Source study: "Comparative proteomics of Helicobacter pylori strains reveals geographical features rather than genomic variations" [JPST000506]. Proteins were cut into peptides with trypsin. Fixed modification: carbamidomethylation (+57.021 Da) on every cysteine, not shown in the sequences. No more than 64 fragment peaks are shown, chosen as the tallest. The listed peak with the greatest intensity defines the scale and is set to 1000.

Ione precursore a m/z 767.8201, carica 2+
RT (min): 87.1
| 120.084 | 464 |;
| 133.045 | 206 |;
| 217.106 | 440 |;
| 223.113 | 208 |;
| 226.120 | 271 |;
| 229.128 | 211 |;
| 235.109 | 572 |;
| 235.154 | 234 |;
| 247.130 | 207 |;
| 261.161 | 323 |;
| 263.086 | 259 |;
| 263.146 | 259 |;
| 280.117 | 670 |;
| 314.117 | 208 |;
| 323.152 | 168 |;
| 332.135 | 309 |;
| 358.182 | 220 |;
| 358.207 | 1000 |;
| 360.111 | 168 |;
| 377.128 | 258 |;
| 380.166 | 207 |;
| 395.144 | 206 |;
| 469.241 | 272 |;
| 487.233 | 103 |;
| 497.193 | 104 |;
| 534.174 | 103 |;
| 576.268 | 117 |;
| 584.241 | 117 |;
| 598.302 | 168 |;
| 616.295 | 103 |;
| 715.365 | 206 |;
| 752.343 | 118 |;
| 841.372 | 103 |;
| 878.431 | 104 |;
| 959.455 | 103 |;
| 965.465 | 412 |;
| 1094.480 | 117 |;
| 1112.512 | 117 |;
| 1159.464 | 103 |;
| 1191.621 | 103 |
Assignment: DFCFSYVEEPNK - high
Mods: only the fixed ones | Calculated mass: 1533.6446 Da | Mass error: -12.3 ppm | Protein: D-alanine--D-alanine ligase (ddl, P56191) | Residues: 226-237 | Measured neutral mass: 1533.626 Da
Peak annotations:
133.045  immonium C(cam)
235.109  a2
261.161  y2
358.182  y6^2
358.207  y3
395.144  a3
469.241  y4-H2O
598.302  y5-H2O
616.295  y5
715.365  y6
878.431  y7
965.465  y8
1094.480  y9-H2O
1112.512  y9
1159.464  b9-H2O